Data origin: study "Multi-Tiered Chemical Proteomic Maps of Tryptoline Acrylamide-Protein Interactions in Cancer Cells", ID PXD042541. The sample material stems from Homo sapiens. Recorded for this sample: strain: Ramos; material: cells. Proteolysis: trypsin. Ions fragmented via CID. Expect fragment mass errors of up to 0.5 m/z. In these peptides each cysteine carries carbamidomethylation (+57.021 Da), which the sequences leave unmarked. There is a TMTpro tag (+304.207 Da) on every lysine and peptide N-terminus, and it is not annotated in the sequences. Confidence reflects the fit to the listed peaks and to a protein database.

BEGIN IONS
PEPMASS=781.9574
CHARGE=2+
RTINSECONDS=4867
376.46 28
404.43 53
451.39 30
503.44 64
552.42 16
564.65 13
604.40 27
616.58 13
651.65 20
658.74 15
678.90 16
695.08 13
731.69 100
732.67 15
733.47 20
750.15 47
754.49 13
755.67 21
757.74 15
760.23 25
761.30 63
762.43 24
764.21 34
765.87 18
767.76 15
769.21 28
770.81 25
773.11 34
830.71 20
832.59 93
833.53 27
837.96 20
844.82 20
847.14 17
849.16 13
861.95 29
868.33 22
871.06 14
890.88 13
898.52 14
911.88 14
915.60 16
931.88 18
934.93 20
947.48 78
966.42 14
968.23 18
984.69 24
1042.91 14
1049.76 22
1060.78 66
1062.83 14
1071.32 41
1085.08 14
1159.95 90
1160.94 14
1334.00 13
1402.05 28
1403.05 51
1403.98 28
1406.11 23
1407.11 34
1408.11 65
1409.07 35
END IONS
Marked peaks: 731.69 b4, 832.59 y7, 1159.95 y10, 947.48 y8, 1060.78 y9 or b7, 503.44 y4 or b2, 404.43 b1, 773.11 precursor-H2O 2+, 376.46 a1, 833.53 y7 isotope, 830.71 b5, 733.47 y6, 732.67 b4 isotope, 1160.94 y10 isotope, 616.58 b3
Rank 1: VVLDVTEQISR
Chance of being right: 99%
Other candidates: none found
Theoretical neutral mass: 1561.9000 Da
Explained intensity: 38%
Bond coverage: 4 of 10
Source protein: TATA box-binding protein-associated factor RNA polymerase I subunit C (TAF1C, Q15572)
Taxon: Homo sapiens
Neutral mass: 1561.900 Da